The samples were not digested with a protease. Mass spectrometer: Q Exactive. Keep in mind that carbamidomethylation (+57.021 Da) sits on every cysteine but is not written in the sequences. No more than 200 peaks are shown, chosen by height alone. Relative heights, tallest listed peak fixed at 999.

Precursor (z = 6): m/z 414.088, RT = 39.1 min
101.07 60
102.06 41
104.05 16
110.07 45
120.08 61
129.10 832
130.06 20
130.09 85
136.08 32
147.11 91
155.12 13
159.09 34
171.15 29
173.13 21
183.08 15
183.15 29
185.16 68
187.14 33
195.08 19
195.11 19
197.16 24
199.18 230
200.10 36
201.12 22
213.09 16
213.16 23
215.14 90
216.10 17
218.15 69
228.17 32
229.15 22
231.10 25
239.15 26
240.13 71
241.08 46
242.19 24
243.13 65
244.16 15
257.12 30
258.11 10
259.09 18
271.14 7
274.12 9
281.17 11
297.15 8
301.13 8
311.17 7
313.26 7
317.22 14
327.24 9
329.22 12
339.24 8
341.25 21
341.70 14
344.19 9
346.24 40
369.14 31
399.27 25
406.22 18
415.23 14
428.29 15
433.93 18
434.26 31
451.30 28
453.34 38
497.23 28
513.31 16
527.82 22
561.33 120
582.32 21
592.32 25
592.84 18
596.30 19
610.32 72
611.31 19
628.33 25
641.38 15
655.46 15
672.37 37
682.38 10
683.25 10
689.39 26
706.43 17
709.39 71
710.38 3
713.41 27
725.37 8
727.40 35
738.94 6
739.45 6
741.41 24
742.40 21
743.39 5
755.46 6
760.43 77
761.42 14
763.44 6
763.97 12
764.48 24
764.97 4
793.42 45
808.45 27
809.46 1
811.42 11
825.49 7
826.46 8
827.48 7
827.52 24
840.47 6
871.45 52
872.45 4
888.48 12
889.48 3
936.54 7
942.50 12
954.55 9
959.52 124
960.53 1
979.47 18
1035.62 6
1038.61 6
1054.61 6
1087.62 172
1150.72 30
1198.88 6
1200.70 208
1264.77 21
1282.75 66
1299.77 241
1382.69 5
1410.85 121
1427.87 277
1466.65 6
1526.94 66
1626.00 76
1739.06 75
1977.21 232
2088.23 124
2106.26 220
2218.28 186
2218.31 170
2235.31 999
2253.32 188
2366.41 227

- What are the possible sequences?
  LIEEQKIVVKVLKAQAQSQKAK (confidence 0.99)

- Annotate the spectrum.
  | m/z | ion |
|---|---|
| 102.06 | immonium E |
| 129.10 | y1-18 |
| 130.09 | y1-17 |
| 147.11 | y1 |
| 185.16 | IV-28 internal |
| 199.18 | a2 |
| 200.10 | AQ internal |
| 201.12 | y2-17 |
| 213.16 | IV internal |
| 215.14 | IE-28 internal |
| 216.10 | QS internal |
| 218.15 | y2 |
| 228.17 | VK internal |
| 231.10 | EE-28 internal |
| 241.08 | EE-18 internal |
| 242.19 | KI internal |
| 243.13 | IE internal |
| 258.11 | EQ internal |
| 259.09 | EE internal |
| 271.14 | AQA internal |
| 281.17 | y5^2 |
| 327.24 | VVK internal |
| 329.22 | y3-17 |
| 341.25 | KIV internal |
| 344.19 | SQK internal |
| 346.24 | y3 |
| 415.23 | SQKA internal |
| 433.93 | y12^3 |
| 561.33 | y5 |
| 641.38 | y12-18^2 |
| 672.37 | y6-17 |
| 689.39 | y6 |
| 741.41 | b6 |
| 755.46 | y14-17^2 |
| 760.43 | y7 |
| 763.97 | y14^2 |
| 871.45 | y8-17 |
| 872.45 | y8-17 M+1 |
| 888.48 | y8 |
| 889.48 | y8 M+1 |
| 936.54 | b8-17 |
| 942.50 | y9-17 |
| 959.52 | y9 |
| 960.53 | y9 M+1 |
| 1087.62 | y10 |
| 1200.70 | y11 |
| 1282.75 | y12-17 |
| 1299.77 | y12 |
| 1410.85 | y13-17 |
| 1427.87 | y13 |
| 1526.94 | y14 |
| 1626.00 | y15 |
| 1977.21 | y18-18 |
| 2106.26 | y19-18 |
| 2235.31 | y20-18 |
| 2253.32 | y20 |
| 2366.41 | y21 |

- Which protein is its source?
  Large ribosomal subunit protein eL34 (Rpl34, Q9D1R9), residues 96 to 117.

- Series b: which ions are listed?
  b6.

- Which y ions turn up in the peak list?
  y1, y2, y3, y5, y6, y7, y8, y9, y10, y11, y12, y13, y14, y15, y20 and y21.